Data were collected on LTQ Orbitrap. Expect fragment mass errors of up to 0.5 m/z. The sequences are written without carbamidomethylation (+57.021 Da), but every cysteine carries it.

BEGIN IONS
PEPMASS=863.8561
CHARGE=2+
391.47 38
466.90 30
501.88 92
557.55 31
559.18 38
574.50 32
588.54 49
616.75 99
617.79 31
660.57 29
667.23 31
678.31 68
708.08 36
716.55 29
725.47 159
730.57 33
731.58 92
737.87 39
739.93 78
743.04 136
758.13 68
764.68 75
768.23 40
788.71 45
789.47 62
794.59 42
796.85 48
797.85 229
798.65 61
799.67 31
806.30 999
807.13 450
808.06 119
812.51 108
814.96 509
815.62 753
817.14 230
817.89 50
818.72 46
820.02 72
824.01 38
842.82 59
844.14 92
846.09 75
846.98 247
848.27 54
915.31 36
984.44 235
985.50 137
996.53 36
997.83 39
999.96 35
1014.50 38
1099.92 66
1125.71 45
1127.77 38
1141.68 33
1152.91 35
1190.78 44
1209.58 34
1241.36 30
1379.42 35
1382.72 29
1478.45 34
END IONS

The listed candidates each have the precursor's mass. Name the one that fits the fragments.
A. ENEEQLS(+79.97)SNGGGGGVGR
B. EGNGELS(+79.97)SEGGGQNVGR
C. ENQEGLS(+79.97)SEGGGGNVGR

Best fit: A

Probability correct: 90%
Alternatives: ENEEQLSS(+79.97)NGGGGGVGR (10%)
Fragment ions (top candidate): 814.96 (parent-H3PO4++), 984.44 (y11), 817.14 (y10), 985.50 (y11 13C), 743.04 (b6), 501.88 (b4), 559.18 (y7), 1478.45 (b15-NH3), 1241.36 (b13-H3PO4)